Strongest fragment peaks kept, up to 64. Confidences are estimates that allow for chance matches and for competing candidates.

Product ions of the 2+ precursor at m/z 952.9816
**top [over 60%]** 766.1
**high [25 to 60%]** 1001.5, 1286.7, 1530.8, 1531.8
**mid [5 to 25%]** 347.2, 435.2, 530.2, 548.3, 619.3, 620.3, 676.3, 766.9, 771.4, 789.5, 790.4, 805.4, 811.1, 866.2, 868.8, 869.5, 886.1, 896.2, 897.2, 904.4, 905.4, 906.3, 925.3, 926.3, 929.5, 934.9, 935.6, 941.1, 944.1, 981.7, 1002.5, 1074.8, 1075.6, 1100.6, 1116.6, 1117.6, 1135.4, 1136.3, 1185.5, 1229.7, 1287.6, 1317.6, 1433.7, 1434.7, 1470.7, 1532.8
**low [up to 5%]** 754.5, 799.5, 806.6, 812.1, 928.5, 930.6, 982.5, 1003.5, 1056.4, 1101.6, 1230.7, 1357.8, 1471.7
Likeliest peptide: GGPYPFGLDPVWALSSNK 99%
Chemical formula: C90H129N21O25
Precursor error: +0.9 ppm
Backbone bonds with an ion: 9 of 17
Precursor neutral mass: 1903.949 Da
Peaks accounted for: a4+ 347.2, y4+ 435.2, y5-H2O+ 530.2, y5+ 548.3, b6+ or y6+ 619.3, b7+ 676.3, y14++ 766.1, b8-H2O+ 771.4, b8+ 789.5, y7+ 805.4, y7+ isotope 806.6, y16++ 896.2, y8+ or b9+ 904.4, p-H2O++ 944.1, y9+ 1001.5, y9+ isotope 1002.5, b11+ 1100.6, b11+ isotope 1101.6, y10+ 1116.6, y10+ isotope 1117.6, y11+ 1229.7, y11+ isotope 1230.7, y12+ or b12+ 1286.7, b13+ 1357.8, y13+ 1433.7, y13+ isotope 1434.7, b14+ 1470.7, b14+ isotope 1471.7, y14+ 1530.8, y14+ isotope 1531.8

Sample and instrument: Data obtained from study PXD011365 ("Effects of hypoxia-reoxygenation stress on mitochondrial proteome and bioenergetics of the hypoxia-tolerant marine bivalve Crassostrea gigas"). The sample was prepared from Magallana gigas. Experimental condition: material: gill mitochondria; extract: phosphoprotein-enriched mitochondrial proteins. Cleavage enzyme: trypsin. Fragments were measured at unit resolution, so match them within 0.5 m/z.